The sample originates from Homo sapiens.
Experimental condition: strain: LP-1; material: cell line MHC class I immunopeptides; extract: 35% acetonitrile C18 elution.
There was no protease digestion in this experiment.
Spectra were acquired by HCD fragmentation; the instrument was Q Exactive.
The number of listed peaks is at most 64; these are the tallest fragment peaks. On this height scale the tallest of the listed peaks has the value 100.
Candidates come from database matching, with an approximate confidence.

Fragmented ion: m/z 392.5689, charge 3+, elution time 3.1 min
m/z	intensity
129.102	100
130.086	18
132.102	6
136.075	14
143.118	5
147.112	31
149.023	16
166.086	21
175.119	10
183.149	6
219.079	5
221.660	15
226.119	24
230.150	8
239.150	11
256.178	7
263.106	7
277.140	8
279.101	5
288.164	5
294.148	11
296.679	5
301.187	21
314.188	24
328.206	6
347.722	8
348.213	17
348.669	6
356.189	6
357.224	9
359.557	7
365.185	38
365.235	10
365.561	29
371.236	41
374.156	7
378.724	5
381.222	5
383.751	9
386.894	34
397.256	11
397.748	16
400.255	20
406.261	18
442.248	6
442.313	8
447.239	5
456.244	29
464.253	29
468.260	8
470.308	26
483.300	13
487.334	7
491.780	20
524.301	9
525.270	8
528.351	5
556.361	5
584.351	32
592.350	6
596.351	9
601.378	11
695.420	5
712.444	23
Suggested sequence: VRTLNKVAM[Oxidation]K
Certainty: 99%
Mods: oxidation on M9
Molecular formula: C50H94N16O14S
Monoisotopic mass: 1174.6856 Da
Share of listed intensity explained: 59%
Backbone bonds with an ion: 8 of 9
Identified fragments: 147.112 y1, 294.148 y2, 365.185 y3, 464.253 y4, 592.350 y5, 296.679 y5(2+), 256.178 b2, 357.224 b3, 470.308 b4, 584.351 b5, 712.444 b6, 406.261 b7(2+), 129.102 y1-H2O, 130.086 y1-NH3, 230.150 y2-CH4SO, 301.187 y3-CH4SO, 400.255 y4-CH4SO, 528.351 y5-CH4SO, 288.164 y5-NH3(2+), 239.150 b2-NH3, 695.420 b6-NH3, 347.722 b6-H2O(2+), 348.213 b6-NH3(2+), 397.256 b7-H2O(2+), 397.748 b7-NH3(2+), 442.313 a4, 371.236 prec-CH4SO(3+), 386.894 prec-NH3(3+)